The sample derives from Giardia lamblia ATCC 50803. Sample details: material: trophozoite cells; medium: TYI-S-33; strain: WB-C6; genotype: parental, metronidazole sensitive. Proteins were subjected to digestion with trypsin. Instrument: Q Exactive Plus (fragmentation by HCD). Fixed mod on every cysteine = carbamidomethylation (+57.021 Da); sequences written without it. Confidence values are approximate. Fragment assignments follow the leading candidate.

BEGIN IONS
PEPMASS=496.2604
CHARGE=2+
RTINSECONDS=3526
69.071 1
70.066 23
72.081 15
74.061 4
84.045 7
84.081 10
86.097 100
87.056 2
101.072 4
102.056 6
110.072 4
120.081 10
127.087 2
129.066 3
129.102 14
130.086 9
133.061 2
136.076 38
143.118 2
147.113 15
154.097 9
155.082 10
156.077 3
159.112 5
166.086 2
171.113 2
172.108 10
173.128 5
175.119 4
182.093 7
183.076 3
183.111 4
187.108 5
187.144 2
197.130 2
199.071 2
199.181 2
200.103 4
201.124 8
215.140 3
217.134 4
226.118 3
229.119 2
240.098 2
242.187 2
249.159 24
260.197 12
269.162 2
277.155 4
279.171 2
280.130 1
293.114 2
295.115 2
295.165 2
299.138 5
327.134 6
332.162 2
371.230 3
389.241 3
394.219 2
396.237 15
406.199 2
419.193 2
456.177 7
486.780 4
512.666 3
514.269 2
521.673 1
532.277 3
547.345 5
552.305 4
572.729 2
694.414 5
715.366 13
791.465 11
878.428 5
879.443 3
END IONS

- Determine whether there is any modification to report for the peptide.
  No.

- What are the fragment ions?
  147.113: y1
260.197: y2
389.241: y3
552.305: y4
715.366: y5
878.428: y6
277.155: b2
129.102: y1-H2O
130.086: y1-NH3
242.187: y2-H2O
371.230: y3-H2O
249.159: a2
293.114: YE internal
299.138: YY-CO internal
327.134: YY internal
406.199: YEL internal
456.177: YYE internal
84.045: immonium E-H2O
84.081: immonium K-NH3
86.097: immonium L/I
102.056: immonium E
136.076: immonium Y

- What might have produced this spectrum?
  LYYYELK
How sure: 99%

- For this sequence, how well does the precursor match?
  The expected m/z is 496.2604, making the error 0.0 ppm.

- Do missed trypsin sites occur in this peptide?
  None were missed.

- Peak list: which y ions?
  y1, y2, y3, y4, y5 and y6.